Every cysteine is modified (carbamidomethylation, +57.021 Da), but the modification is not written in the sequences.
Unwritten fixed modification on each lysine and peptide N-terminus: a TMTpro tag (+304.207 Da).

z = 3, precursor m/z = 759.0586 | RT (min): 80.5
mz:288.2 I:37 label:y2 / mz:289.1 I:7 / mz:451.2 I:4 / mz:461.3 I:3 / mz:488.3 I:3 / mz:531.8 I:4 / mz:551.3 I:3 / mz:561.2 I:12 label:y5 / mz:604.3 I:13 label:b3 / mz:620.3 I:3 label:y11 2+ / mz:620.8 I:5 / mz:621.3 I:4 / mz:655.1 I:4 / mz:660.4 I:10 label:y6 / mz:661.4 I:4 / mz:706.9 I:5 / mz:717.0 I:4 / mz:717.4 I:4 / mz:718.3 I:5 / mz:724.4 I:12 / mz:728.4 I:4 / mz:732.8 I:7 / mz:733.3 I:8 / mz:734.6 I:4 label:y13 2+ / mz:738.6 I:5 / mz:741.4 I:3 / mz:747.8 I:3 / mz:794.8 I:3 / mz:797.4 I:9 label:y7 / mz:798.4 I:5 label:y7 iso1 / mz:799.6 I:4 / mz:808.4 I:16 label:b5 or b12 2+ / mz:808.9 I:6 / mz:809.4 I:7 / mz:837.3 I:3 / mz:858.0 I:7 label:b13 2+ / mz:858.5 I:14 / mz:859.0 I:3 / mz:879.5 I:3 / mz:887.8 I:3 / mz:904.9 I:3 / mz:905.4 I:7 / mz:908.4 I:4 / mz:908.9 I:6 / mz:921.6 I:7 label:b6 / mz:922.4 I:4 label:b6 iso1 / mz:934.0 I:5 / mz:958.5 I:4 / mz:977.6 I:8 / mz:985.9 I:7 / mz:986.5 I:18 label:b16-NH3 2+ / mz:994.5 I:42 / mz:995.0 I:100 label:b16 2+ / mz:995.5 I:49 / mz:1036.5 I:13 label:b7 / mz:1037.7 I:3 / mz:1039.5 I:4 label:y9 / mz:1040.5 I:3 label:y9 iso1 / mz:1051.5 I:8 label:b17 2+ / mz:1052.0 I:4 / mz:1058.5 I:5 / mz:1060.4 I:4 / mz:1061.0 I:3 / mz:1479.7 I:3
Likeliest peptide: ALDGFIDEANQHVTGDIR
Confidence in the match: 0.99
Molecular formula: C92[13C]7H156N26[15N]2O33 | Monoisotopic mass: 2274.1565 Da | Intensity explained: 47% | Backbone bonds with an ion: 10 of 17 | Precursor neutral mass: 2274.154 Da | Order not shown by the fragments: A1-D3, G4-F5, E8-A9, N10-Q11, T14-D16

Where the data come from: In terms of species, the sample is from Streptomyces formicae. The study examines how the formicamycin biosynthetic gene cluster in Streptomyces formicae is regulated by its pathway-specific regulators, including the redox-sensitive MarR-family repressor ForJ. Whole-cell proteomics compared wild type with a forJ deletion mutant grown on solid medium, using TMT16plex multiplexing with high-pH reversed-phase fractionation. Recorded for this sample: material: whole-cell biomass; medium: SFM agar; time: 5 days growth. The sample was digested using trypsin. Mass spectrometer Orbitrap Eclipse, fragmentation CID. Fragments were measured at unit resolution, so match them within 0.5 m/z.